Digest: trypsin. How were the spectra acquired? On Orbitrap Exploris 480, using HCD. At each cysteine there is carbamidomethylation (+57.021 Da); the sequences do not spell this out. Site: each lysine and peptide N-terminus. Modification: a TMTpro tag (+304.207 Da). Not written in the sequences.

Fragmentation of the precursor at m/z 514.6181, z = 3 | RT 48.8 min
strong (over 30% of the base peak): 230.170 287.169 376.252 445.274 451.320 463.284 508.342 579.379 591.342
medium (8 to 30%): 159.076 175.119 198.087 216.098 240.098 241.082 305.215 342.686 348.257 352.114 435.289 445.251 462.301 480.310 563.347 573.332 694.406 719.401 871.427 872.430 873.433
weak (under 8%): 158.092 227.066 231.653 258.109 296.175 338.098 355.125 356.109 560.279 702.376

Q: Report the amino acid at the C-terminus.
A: K, that is, lysine.

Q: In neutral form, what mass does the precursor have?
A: 1540.832 Da, calculated as (m/z − 1.00728) × 3.

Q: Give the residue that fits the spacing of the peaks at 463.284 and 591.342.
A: Taking the difference yields 128.058, in agreement with glutamine (Q), residue mass 128.059.

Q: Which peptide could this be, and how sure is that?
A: ASQQEDAGK, 99%

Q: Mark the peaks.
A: int(SQ-H2O) (198.087) | int(SQ) (216.098) | int(QE-H2O) (240.098) | int(QE) (258.109) | intact tag (305.215) | a1 (348.257) | b1 (376.252) | a2 (435.289) | b2-H2O (445.274) | y1 (451.320) | b2 (463.284) | y2 (508.342) | a3 (563.347) | b3-H2O (573.332) | y3 (579.379) | b3 (591.342) | y4 (694.406) | b4-NH3 (702.376) | b4 (719.401)

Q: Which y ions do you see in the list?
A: y1, y2, y3 and y4.

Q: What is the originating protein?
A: V-set and transmembrane domain-containing protein 2-like protein (VSTM2L, Q96N03), residues 100 to 108.

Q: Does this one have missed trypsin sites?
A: None present.

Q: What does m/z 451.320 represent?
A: Ion: y1. m/z: 451.320. Corresponds to the last residue (K), charge 1+.